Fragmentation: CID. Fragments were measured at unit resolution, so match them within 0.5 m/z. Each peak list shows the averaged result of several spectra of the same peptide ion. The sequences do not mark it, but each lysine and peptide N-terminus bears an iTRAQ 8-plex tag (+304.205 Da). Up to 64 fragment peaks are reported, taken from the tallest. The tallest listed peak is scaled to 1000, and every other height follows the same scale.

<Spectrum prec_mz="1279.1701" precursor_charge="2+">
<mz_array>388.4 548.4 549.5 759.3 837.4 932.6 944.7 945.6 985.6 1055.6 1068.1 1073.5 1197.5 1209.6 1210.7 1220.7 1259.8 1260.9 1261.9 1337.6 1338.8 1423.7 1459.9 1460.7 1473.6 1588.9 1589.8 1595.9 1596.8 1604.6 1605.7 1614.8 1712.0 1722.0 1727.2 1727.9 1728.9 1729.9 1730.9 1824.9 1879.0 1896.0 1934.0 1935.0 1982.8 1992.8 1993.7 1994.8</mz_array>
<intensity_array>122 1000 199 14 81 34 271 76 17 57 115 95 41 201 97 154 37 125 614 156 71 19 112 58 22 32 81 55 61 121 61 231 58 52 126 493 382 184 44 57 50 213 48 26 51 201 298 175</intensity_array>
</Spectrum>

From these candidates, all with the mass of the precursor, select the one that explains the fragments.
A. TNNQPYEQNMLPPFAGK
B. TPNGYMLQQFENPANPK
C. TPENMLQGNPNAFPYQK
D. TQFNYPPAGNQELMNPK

Choice B, TPNGYMLQQFENPANPK. Matched b and y ions per candidate: 0 for A, 11 for B, 0 for C and 3 for D.

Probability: 0.99
Fragment assignments: y2 (548.4); y6 (944.7); y7 (1073.5); y8 (1220.7); y11 (1589.8); b5 (837.4); b8 (1209.6); b9 (1337.6); b12 (1727.9); b13 (1824.9); b14 (1896.0); y7-H2O (1055.6); y10-NH3 (1459.9); b11-H2O (1595.9); b11-NH3 (1596.8); b14-NH3 (1879.0); b15-NH3 (1992.8); y2 13C (549.5); y6 13C (945.6); b8 13C (1210.7); b9 13C (1338.8); y10-NH3 13C (1460.7); b12 13C (1728.9); b15-NH3 13C (1993.7)